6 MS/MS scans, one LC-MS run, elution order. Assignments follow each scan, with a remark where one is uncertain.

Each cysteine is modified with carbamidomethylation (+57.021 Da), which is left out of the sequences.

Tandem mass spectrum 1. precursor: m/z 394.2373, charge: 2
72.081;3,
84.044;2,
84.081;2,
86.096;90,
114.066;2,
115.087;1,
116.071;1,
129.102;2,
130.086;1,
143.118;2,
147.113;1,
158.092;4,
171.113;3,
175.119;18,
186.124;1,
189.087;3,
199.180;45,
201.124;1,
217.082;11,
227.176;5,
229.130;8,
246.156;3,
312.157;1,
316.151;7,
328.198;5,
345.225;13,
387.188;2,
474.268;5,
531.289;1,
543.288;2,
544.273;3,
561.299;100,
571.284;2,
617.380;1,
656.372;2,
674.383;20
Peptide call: IISEVAR
Probability correct: 98%
Molecular formula: C34H62N10O11
Calculated monoisotopic mass: 786.4600 Da
Error: +0.1 ppm
Share of listed intensity explained: 96%
Fragment assignments: [(72.081, "imm(V)"), (84.044, "imm(E-H2O)"), (86.096, "imm(L/I)"), (143.118, "int. VA-CO"), (158.092, "y1-NH3"), (171.113, "int. VA"), (175.119, "y1"), (189.087, "int. SE-CO"), (199.180, "a2"), (201.124, "int. IS"), (217.082, "int. SE"), (227.176, "b2"), (229.130, "y2-NH3"), (246.156, "y2"), (316.151, "int. SEV"), (328.198, "y3-NH3"), (345.225, "y3"), (387.188, "int. SEVA"), (474.268, "y4"), (543.288, "y5-H2O"), (544.273, "y5-NH3"), (561.299, "y5"), (656.372, "y6-H2O"), (674.383, "y6")]

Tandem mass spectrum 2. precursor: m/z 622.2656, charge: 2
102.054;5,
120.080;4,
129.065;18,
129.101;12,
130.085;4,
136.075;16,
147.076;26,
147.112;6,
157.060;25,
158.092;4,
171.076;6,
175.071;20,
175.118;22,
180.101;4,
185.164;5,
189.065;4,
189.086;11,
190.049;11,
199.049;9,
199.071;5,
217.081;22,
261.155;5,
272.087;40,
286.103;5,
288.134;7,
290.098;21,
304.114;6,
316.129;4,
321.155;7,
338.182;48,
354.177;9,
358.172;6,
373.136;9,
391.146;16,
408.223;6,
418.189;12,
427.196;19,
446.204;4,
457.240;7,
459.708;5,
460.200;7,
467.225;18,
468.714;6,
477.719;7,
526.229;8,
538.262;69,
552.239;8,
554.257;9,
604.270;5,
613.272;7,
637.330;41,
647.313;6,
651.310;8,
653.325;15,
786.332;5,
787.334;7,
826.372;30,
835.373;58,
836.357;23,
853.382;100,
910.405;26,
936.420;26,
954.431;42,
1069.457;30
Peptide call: unidentified

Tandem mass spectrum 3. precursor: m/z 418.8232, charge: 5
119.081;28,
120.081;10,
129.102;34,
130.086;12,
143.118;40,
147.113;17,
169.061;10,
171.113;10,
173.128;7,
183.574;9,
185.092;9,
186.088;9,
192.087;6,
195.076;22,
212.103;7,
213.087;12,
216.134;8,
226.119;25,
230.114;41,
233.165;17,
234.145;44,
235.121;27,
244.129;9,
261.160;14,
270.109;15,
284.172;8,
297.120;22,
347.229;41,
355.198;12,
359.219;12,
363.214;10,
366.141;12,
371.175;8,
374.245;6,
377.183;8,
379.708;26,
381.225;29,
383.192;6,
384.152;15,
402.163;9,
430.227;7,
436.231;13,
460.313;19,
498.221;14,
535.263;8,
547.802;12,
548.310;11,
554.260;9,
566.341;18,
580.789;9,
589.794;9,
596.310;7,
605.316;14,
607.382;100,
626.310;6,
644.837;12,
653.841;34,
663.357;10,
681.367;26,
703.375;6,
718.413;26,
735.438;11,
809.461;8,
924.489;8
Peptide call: unknown
Seems to contain ions of: TQFILSK (2+, m/z 418.75): y1 147.113, b2 230.114, y2 234.145, y3 347.229, b3 377.183, y4 460.313, y5 607.382, y6 735.438

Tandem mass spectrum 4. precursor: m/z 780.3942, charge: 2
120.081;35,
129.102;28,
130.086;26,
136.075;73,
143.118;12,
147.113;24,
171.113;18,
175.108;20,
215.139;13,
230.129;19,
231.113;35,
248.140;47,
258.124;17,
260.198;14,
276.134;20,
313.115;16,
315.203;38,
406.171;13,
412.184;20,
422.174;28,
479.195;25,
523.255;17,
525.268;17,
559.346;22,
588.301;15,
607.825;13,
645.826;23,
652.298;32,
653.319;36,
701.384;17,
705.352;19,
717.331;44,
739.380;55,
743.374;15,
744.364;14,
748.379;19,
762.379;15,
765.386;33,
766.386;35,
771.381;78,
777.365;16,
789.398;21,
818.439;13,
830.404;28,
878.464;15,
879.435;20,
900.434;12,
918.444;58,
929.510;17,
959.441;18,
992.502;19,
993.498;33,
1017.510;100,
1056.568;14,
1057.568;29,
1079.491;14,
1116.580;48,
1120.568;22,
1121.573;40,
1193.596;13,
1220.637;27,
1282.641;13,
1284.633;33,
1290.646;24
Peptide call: unidentified

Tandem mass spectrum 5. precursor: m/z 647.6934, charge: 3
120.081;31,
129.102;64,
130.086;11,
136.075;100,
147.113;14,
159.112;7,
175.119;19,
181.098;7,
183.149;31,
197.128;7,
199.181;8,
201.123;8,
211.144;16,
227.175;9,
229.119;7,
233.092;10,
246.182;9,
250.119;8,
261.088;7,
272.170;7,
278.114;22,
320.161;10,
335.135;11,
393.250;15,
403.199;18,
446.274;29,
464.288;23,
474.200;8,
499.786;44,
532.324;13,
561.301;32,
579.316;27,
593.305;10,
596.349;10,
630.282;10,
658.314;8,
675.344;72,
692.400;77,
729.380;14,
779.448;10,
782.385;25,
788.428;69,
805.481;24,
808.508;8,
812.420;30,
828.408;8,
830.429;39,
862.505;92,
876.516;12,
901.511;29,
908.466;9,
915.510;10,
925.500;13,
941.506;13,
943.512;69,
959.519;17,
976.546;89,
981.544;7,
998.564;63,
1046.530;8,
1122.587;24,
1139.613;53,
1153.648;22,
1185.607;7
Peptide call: unidentified
Seems to contain ions of: GVYNGLLDAFVK (2+, m/z 648.35): y1 147.113, y2 246.182, b3 320.161, y3 393.250, y4 464.288, y5 579.316, y6 692.400, y7 805.481, y8 862.505, y9 976.546, y10 1139.613

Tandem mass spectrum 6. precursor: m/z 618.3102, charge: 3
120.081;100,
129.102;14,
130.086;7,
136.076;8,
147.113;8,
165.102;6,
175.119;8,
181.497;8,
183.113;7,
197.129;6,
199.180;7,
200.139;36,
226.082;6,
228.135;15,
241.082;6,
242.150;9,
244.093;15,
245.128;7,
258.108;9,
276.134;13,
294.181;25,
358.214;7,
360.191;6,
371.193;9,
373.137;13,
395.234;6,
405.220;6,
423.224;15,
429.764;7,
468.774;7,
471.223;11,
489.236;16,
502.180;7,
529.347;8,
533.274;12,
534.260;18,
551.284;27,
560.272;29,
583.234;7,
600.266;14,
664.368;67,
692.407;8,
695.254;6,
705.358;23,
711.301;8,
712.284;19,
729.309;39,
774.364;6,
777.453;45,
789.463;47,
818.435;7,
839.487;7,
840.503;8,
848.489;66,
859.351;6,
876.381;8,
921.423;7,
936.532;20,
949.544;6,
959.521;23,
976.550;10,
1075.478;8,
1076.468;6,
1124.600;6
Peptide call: unidentified
Seems to contain ions of: NLNEEEFQALLQEFK (3+, m/z 617.98): y1 147.113, b2 228.135, y2 294.181, y3 423.224, b4 471.223, y4 551.284, b5 600.266, y5 664.368, b6 729.309, y6 777.453, y7 848.489, y8 976.550

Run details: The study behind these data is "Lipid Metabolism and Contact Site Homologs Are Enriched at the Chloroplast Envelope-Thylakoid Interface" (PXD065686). Sample from Lathyrus oleraceus. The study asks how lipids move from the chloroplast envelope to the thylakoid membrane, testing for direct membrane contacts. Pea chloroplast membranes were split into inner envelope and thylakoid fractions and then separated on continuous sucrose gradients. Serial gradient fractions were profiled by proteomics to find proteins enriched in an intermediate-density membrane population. Sample details: material: chloroplast membrane fraction; extract: sucrose gradient membrane fraction, in-gel tryptic digest. Protease used: trypsin. Spectra were acquired on Orbitrap Eclipse.